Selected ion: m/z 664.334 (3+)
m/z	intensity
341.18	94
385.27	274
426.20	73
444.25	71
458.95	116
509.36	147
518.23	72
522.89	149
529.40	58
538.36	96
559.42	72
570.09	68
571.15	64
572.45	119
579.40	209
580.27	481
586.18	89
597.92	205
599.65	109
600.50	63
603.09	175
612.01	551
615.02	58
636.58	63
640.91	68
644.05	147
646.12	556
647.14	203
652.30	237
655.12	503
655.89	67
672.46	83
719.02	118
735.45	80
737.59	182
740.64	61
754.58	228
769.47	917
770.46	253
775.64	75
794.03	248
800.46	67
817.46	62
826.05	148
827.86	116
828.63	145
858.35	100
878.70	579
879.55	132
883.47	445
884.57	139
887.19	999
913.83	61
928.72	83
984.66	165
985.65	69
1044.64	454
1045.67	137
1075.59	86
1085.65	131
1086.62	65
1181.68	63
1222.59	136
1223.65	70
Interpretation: AFGEIEKNAN[Deamidated]FPYPAPPK (low, 60%); or AFGEIEKN[Deamidated]ANFPYPAPPK (low, 40%)
Annotation for the first candidate:
341.18 → y3
509.36 → y5
672.46 → y6
769.47 → y7
385.27 → y7++
458.95 → y8++
737.59 → y13++
794.03 → y14++
858.35 → y15++
887.19 → y16++
640.91 → y17+++
518.23 → b5
775.64 → b7
1075.59 → b10
538.36 → b10++
1222.59 → b11
612.01 → b11++
826.05 → b15++
529.40 → b10-H2O++
770.46 → y7 13C
1223.65 → b11 13C

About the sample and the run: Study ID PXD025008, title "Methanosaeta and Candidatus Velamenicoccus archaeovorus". Digestion was done with trypsin. Setup: LTQ Orbitrap Velos, CID. Expect fragment mass errors of up to 0.5 m/z.